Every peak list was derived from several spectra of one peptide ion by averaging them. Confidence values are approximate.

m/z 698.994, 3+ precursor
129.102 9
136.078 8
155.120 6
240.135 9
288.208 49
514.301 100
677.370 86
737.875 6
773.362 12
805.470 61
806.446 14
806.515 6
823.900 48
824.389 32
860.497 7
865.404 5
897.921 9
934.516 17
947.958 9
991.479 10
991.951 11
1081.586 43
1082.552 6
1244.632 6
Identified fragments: 288.208 [y2 +LR], 514.301 [y4 +PE], 677.370 [y5 +Y], 805.470 [y6 +K], 934.516 [y7 +E], 1081.586 [y8 +F], 1244.632 [y9 +Y], 737.875 [y11(2+) +DD], 773.362 [y12(2+) +A], 823.900 [y13(2+) +T], 947.958 [y15(2+) +TM(+15.99)], 991.479 [y16(2+) +S], 136.078 [immonium Y], 824.389 [y13(2+) M+1]
Best hit: ISTM(+15.99)TADDYFEKYPELR (confident, 99%)
Elemental formula: C93H139N21O32S; Calculated monoisotopic mass: 2093.9616 Da; Backbone bonds with an ion: 12 of 16

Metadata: The sample was prepared from Zea mays. How were the ions fragmented? By CID.